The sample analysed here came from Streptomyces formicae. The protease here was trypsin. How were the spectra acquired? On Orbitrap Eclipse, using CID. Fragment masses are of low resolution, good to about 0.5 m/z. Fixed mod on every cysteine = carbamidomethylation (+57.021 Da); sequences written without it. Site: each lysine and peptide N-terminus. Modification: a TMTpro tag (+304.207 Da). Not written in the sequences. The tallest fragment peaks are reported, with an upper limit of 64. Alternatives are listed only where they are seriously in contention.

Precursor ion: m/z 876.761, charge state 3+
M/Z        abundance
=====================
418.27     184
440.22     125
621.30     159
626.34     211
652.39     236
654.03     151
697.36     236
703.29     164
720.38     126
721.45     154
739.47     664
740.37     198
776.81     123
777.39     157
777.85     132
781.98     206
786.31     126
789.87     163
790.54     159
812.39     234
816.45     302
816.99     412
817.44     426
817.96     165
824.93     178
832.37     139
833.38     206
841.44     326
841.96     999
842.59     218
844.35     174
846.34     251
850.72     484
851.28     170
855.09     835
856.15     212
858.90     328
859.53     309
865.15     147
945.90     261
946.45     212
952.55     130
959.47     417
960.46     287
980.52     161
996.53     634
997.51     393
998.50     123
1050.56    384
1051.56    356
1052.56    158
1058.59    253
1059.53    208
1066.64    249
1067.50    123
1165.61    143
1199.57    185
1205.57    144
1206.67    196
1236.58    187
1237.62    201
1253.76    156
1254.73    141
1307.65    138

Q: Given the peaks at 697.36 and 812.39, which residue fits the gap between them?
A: Difference 115.03, in line with aspartate (D) (residue mass 115.03).

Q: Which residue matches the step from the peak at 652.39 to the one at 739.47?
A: Gap 87.08: serine (S), residue mass 87.03.

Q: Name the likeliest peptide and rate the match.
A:
#1 IAYSPCPNDTFVFDAWAHGR (0.99)

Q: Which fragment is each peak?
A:
418.27	b1
440.22	y4
626.34	y5
652.39	b3
654.03	y11++
697.36	y6
721.45	b4-H2O
739.47	b4
740.37	b4 isotope
812.39	y7
816.99	y14++
945.90	y16++
959.47	y8
960.46	y8 isotope
996.53	b6
997.51	b6 isotope
1058.59	y9
1059.53	y9 isotope
1205.57	y10

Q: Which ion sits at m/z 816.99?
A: That's y14++ at m/z 816.99, in other words the last 14 residues (PNDTFVFDAWAHGR), charge 2+.